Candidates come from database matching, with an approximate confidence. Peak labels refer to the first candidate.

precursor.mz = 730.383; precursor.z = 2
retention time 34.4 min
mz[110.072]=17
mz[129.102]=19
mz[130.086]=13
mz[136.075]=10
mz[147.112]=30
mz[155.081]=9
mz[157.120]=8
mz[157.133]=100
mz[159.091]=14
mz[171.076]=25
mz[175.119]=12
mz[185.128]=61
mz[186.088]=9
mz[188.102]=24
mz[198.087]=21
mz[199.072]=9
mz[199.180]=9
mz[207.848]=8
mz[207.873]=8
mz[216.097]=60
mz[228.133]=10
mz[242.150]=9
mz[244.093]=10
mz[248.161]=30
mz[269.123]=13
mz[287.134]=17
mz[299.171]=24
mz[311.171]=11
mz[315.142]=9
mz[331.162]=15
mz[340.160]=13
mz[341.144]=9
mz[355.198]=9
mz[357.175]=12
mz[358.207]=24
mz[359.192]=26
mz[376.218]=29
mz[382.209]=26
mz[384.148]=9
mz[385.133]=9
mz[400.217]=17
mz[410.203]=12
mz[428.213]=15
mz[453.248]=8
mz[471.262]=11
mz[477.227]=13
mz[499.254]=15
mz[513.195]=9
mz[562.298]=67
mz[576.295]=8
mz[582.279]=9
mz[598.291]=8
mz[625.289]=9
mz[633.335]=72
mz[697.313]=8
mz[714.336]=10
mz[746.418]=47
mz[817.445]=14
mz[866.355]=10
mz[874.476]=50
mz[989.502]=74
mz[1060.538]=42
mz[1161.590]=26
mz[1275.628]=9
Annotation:
- y1 +K, 147.112
- y2 +T, 248.161
- y3 +Q, 376.218
- y4 +W, 562.298
- y5 +A, 633.335
- y6 +I, 746.418
- y8 +GA, 874.476
- y9 +D, 989.502
- y10 +A, 1060.538
- y11 +T, 1161.590
- y12 +N, 1275.628
- b2 +AL, 185.128
- b3 +N, 299.171
- b4 +T, 400.217
- b8, 714.336
- y1-H2O, 129.102
- y1-NH3, 130.086
- y3-H2O, 358.207
- y3-NH3, 359.192
- b4-H2O, 382.209
- b5-H2O, 453.248
- b7-H2O, 625.289
- b8-NH3, 697.313
- a2, 157.133
- internal NT-CO, 188.102
- internal NT-H2O, 198.087
- internal NT, 216.097
- internal LN, 228.133
- internal GAI, 242.150
- internal ADG, 244.093
- internal NTA-H2O, 269.123
- internal NTA, 287.134
- internal WQ, 315.142
- internal DGAI, 357.175
- W immonium, 159.091
Sequences that fit: {"ALNTADGAIAWQTK": "99%"}
Modifications: none | Chemical formula: C64H102N18O21 | Monoisotopic mass: 1458.7467 Da | Matched intensity: 76% | Backbone bonds with an ion: 11 of 13 | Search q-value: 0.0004 | Observed mass: 1458.751 Da | Residues the ladder does not order: A1-L2, G7-A8

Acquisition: Cleaved with trypsin. Setup: Q Exactive, HCD.